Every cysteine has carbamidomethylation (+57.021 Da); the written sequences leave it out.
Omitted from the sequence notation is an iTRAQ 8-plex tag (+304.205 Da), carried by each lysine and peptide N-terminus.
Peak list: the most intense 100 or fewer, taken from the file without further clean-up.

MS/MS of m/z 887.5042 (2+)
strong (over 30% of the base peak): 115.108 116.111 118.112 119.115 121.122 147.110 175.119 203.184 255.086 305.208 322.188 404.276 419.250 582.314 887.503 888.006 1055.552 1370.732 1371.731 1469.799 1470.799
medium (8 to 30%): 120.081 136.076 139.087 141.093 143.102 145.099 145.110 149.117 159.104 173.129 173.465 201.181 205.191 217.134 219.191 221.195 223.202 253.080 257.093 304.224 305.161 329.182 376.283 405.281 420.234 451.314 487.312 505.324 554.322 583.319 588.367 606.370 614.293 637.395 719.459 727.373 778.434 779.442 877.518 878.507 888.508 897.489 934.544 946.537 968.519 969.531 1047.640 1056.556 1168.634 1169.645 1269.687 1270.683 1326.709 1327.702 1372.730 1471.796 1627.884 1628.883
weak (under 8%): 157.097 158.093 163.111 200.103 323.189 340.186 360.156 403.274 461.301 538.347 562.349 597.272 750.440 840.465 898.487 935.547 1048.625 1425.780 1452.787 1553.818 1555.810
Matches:
1) VTTISAGLIYEFR 99%
Modified residues: only the fixed ones; Elemental formula: C75[13C]7H132N19[15N]O23; Monoisotopic mass: 1772.9979 Da; Intensity explained: 57%; Backbone bonds with an ion: 11 of 12; Observed mass: 1772.994 Da
Interpreted peaks: 115.108 (reporter ion) | 116.111 (reporter ion) | 118.112 (reporter ion) | 119.115 (reporter ion) | 121.122 (reporter ion) | 136.076 (imm Y) | 158.093 (y1-NH3) | 175.119 (y1) | 305.161 (y2-NH3) | 322.188 (y2) | 323.189 (y2 isotope) | 329.182 (int(ISAG)) | 376.283 (a1) | 404.276 (b1) | 405.281 (b1 isotope) | 487.312 (b2-H2O) | 505.324 (b2) | 588.367 (b3-H2O) | 597.272 (y4-NH3) | 606.370 (b3) | 614.293 (y4) | 719.459 (b4) | 727.373 (y5) | 840.465 (y6) | 877.518 (b6) | 878.507 (prec-H2O^2) | 887.503 (prec^2) | 888.006 (prec^2 isotope) | 888.508 (prec^2 2nd isotope) | 897.489 (y7) | 898.487 (y7 isotope) | 934.544 (b7) | 935.547 (b7 isotope) | 968.519 (y8) | 969.531 (y8 isotope) | 1047.640 (b8) | 1055.552 (y9) | 1056.556 (y9 isotope) | 1168.634 (y10) | 1169.645 (y10 isotope) | 1269.687 (y11) | 1270.683 (y11 isotope) | 1370.732 (y12) | 1371.731 (y12 isotope) | 1372.730 (y12 2nd isotope)

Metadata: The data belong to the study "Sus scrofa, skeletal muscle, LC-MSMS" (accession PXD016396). The biological material was derived from Sus scrofa domesticus. Recorded for this sample: run type: fraction series; strain: Duroc x Landrace x Large White crossbred; material: longissimus dorsi skeletal muscle; multiplexed diets: control (1.31% lysine), lysine deficiency (0.83% lysine), lysine rescue, pooled reference; fraction: 12. Proteolysis was carried out with trypsin. These are HCD spectra acquired on Orbitrap Fusion.